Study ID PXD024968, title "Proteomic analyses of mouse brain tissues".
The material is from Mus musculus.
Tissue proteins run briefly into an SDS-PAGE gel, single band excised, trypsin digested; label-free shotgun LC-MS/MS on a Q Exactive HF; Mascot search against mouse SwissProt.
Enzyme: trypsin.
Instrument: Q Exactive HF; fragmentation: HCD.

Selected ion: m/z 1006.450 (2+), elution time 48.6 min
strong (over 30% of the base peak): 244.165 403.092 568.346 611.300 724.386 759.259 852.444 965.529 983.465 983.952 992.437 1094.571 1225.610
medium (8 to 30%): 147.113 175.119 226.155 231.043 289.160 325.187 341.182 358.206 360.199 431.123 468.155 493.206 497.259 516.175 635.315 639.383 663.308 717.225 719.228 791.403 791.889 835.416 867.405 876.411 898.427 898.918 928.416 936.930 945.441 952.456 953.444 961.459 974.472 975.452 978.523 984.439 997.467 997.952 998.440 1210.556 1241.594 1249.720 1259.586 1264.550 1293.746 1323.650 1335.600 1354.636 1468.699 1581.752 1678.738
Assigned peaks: y7 at 852.444; y8 at 965.529; y9 at 1094.571; y10 at 1225.610; y6 at 724.386; y5 at 611.300; y4 at 497.259; y12 at 1468.699; y3 at 360.199; y1 at 175.119; y2 at 289.160; b4 at 431.123; y7-NH3 at 835.416
Top candidate: M[Oxidation]E[Dehydrated]GDLNEMEIQLNHANR
Reliability: 45%
Could also be: M[Oxidation]EGD[Dehydrated]LNEMEIQLNHANR (confidence 40%)
The doubt is over which residue is modified.
Neutral mass: 2010.885 Da